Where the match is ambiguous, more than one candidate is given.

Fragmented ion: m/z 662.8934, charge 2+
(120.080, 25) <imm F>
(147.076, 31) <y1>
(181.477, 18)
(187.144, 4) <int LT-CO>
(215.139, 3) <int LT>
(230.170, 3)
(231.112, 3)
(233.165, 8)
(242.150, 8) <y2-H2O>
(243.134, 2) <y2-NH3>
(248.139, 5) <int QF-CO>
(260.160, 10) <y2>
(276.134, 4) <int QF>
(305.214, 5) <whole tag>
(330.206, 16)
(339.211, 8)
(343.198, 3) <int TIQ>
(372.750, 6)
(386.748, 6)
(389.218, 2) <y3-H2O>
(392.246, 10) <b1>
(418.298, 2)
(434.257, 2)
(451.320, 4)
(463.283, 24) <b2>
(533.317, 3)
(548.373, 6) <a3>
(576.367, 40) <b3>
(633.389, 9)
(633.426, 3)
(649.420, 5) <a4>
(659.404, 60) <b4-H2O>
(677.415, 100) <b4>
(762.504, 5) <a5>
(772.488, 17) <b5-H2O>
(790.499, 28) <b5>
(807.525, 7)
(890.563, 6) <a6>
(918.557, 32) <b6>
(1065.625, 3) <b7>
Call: [TMTpro]-SALTIQFIQ
Est. probability: 99%
Formula: C55[13C]7H102N12[15N]2O17
Precursor mass error: -0.0 ppm
Intensity explained: 81%
Bonds covered: 8 of 8
Neutral mass: 1323.772 Da
Termini: one end was not made by the enzyme

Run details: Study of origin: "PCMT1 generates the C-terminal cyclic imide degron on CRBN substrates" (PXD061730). Species listed for the study: Homo sapiens and Mus musculus. Sample conditions: run type: fraction series; material: hippocampus; tmt channels: wild type and Crbn knockout mice (4 each); fraction: 4. Proteins were cut into peptides with trypsin. Spectra were recorded on Orbitrap Eclipse using HCD fragmentation.